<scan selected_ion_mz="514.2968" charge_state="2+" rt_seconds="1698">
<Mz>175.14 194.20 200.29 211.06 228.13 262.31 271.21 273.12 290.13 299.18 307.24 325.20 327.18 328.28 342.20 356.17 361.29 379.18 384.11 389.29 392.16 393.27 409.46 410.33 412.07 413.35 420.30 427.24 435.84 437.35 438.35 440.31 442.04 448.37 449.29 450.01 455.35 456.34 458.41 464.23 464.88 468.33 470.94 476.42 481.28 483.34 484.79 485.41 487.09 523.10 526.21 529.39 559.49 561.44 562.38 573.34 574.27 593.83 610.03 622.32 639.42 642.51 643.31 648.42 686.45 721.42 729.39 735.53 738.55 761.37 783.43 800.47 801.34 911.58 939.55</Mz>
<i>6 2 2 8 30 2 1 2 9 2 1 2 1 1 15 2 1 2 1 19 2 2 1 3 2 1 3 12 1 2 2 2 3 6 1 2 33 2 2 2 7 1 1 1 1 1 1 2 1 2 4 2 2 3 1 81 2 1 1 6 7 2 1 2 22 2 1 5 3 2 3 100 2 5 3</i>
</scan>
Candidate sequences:
#1 VQNIALVDR [confident]
Modifications: none; Molecular formula: C44H78N14O14; Monoisotopic mass: 1026.5822 Da; Explained intensity: 79%; Bonds covered: 8 of 8; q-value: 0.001; Precursor neutral mass: 1026.579 Da
Annotation: y7 at 800.47; y5 at 573.34; b4 at 455.35; b2 at 228.13; y6 at 686.45; y3 at 389.29; b3 at 342.20; y2 at 290.13; b2-NH3 at 211.06; b6 at 639.42; y8²⁺ at 464.88; b6-NH3 at 622.32; y1 at 175.14; y8-NH3 at 911.58; b5 at 526.21; b7 at 738.55; y7-NH3 at 783.43; b7-NH3 at 721.42; b4+i at 456.34; y2-NH3 at 273.12; a2 at 200.29; b3-NH3 at 325.20; b4-H2O at 437.35; y5+i at 574.27; y7+i at 801.34

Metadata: Recorded for this sample: organism: Myxococcus xanthus; strain: DK1622; material: cell envelope. Protease used: trypsin. The fragmentation method was CID, and the measurements were made on LTQ Orbitrap Elite. The fragment scans are low resolution (about ±0.5 m/z).